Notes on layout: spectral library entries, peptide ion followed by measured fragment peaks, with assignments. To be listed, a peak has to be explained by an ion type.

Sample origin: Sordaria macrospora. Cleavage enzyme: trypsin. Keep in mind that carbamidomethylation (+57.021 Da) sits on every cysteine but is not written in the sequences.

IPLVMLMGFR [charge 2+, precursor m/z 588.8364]
86.097 389 imm(L/I)
120.081 60 imm(F)
175.119 74 y1
183.149 555 a2
185.165 30 internal-LV-CO
211.144 647 b2
213.160 21 internal-LV
310.212 255 internal-PLV
324.227 105 b3
362.180 21 y3-NH3
379.208 113 y3
395.300 53 a4
423.296 42 b4
441.251 56 internal-PLVM
493.222 18 y4-NH3
510.248 223 y4
532.293 177 y9^2
554.337 28 b5
623.333 298 y5
754.373 800 y6
853.441 999 y7
949.505 21 y8-NH3
966.526 546 y8
1063.580 271 y9
Probability correct: 0.99